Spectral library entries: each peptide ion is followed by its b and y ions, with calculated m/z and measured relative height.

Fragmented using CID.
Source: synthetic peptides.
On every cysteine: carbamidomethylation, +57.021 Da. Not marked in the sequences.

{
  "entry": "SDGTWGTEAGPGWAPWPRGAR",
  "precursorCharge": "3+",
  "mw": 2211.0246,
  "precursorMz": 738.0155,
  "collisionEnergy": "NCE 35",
  "mz": [833.416, 926.456, 654.341, 689.860, 804.905, 754.381, 834.326, 625.831, 455.754, 1005.490, 420.235, 361.135, 547.215, 905.364, 548.794, 705.284, 577.304, 962.385, 976.979, 1302.539, 604.236, 1059.438],
  "rel": [100, 59, 45, 33, 25, 23, 21, 15, 11, 9, 7, 4, 4, 4, 3, 3, 2, 2, 2, 2, 1, 1],
  "ann": ["y16++", "y17++", "y12++", "y13++", "y15++", "y14++", "b8", "y11++", "y8++", "y19++", "y7++", "b4", "b5", "b9", "y9++", "b7", "y10++", "b10", "y18++", "b13", "b6", "b11"]
}

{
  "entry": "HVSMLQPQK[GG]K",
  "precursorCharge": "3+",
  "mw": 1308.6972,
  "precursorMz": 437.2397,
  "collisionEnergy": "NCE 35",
  "mz": [614.362, 307.685, 568.291, 455.207, 284.649, 348.679, 696.350, 428.256, 237.135, 389.251, 324.167, 371.714, 517.309, 582.303, 586.826, 228.107, 537.292],
  "rel": [100, 54, 47, 38, 26, 23, 21, 4, 3, 3, 2, 2, 2, 2, 2, 1, 1],
  "ann": ["y4", "y4++", "b5", "b4", "b5++", "b6++", "b6", "y6++", "b2", "y2", "b3", "y5++", "y3", "b9++", "y9++", "b4++", "y8++"]
}

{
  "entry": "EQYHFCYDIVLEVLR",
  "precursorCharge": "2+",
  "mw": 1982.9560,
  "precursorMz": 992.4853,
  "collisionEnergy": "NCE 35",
  "mz": [1279.672, 1426.740, 782.403, 863.935, 841.551, 1119.641, 956.578, 728.466, 629.398, 705.299, 848.887, 927.964, 1143.420, 1563.799, 558.231, 865.330, 1256.504, 387.271, 516.314, 1355.573, 905.429, 1468.657, 1597.699, 1696.768, 1726.862, 1028.393],
  "rel": [100, 97, 72, 55, 41, 31, 28, 24, 21, 21, 17, 17, 17, 17, 14, 14, 14, 10, 10, 10, 7, 7, 7, 7, 7, 3],
  "ann": ["y10", "y11", "y12++", "y13++", "y7", "y9", "y8", "y6", "y5", "b5", "b13++", "y14++", "b8", "y12", "b4", "b6", "b9", "y3", "y4", "b10", "b14++", "b11", "b12", "b13", "y13", "b7"]
}

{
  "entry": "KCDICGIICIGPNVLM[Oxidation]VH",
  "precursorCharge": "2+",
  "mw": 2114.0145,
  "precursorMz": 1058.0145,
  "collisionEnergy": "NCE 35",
  "mz": [1233.579, 882.450, 960.464, 1155.565, 1268.649, 847.380, 825.429, 1120.495, 1290.600, 995.534, 1713.849, 1438.755, 1600.764, 1959.952, 980.480, 1598.785, 993.967, 677.275, 930.946, 515.265, 517.244, 402.181, 1711.869, 1860.884, 404.160, 728.376, 734.296, 800.886, 1501.696, 614.333, 1381.733, 1826.896, 691.370, 719.881, 857.428, 645.804, 751.352, 913.952],
  "rel": [100, 99, 74, 58, 53, 52, 25, 25, 25, 24, 18, 17, 16, 14, 12, 12, 11, 10, 10, 9, 8, 6, 6, 6, 5, 5, 5, 5, 5, 4, 4, 4, 3, 2, 2, 1, 1, 1],
  "ann": ["b10", "y8", "b8", "y10", "y11", "b7", "y7", "b9", "b11", "y9", "b15", "y13", "b14", "b17", "b17++", "y14", "y17++", "b5", "b16++", "y4", "b4", "y3", "y15", "b16", "b3", "y6", "b6", "b14++", "b13", "y5", "y12", "y16", "y12++", "y13++", "b15++", "b11++", "b13++", "y16++"]
}